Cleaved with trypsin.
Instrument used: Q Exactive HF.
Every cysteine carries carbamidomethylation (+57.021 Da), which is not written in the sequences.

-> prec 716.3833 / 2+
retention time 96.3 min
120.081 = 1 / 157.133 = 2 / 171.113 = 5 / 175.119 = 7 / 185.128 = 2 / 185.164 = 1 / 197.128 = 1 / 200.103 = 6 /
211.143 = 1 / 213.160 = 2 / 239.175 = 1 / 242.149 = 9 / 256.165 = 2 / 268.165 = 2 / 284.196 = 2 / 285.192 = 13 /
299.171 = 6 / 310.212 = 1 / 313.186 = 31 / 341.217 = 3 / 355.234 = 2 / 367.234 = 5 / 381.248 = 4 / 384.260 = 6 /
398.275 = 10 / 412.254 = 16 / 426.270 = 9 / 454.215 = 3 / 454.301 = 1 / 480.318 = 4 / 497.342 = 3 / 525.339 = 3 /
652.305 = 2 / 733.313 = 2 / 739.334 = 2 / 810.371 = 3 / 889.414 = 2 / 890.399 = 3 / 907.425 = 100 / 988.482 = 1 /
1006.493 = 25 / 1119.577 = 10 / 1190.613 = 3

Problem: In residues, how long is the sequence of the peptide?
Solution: 15 residues.

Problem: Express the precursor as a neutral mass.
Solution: (m/z − 1.00728) × 2 = 1430.752 Da.

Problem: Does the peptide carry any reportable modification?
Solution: None.

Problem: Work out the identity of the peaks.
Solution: 175.12 y1; 652.31 y6; 739.33 y7; 810.37 y8; 907.43 y9; 454.22 y9^2; 1006.49 y10; 1119.58 y11; 1190.61 y12; 171.11 b2; 242.15 b3; 313.19 b4; 426.27 b5; 525.34 b6; 889.41 y9-H2O; 890.40 y9-NH3; 988.48 y10-H2O; 285.19 a4; 398.28 a5; 497.34 a6; 157.13 internal-AI-CO; 185.13 internal-AI; 185.16 internal-IV-CO; 197.13 internal-VP; 200.10 internal-GAA; 213.16 internal-IV; 256.17 internal-AAI; 268.17 internal-VPA; 284.20 internal-AIV; 310.21 internal-IVP; 355.23 internal-AAIV; 381.25 internal-AIVP; 120.08 imm(F)

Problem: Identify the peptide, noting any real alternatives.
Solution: IGAAIVPASGGFTDR (99%)